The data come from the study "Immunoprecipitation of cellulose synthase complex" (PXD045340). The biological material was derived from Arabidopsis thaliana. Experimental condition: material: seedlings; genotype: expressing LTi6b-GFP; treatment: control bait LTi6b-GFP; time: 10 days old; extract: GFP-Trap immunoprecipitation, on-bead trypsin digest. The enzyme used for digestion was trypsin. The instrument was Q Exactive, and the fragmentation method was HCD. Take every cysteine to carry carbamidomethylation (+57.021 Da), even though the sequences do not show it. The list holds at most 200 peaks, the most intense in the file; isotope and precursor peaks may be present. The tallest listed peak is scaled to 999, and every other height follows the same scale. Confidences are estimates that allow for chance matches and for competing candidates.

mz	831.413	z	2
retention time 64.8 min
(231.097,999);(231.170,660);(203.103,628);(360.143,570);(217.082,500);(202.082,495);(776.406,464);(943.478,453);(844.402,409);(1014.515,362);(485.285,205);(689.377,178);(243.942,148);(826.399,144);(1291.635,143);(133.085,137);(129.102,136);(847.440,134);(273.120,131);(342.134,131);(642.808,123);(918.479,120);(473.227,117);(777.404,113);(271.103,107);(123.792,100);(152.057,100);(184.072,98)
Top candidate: TEELNKEVASNSELV, probability 99%
Mods: none; Calculated mass: 1660.8156 Da; Matched intensity: 74%; Cleavages seen: 7 of 14; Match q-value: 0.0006; Protein: Keratin, type I cytoskeletal 16 (KRT16, P08779); Position in protein: 312-326; Measured neutral mass: 1660.811 Da; Termini: one end was not made by the enzyme
Assignments: 184.072 is internal SN-H2O, 202.082 is internal SN, 203.103 is a2, 217.082 is internal SE, 231.097 is b2, 231.170 is y2, 273.120 is internal ASN, 342.134 is b3-H2O, 360.143 is b3, 473.227 is b4, 642.808 is b12-H2O 2+, 826.399 is b7-H2O, 844.402 is b7, 943.478 is b8, 1014.515 is b9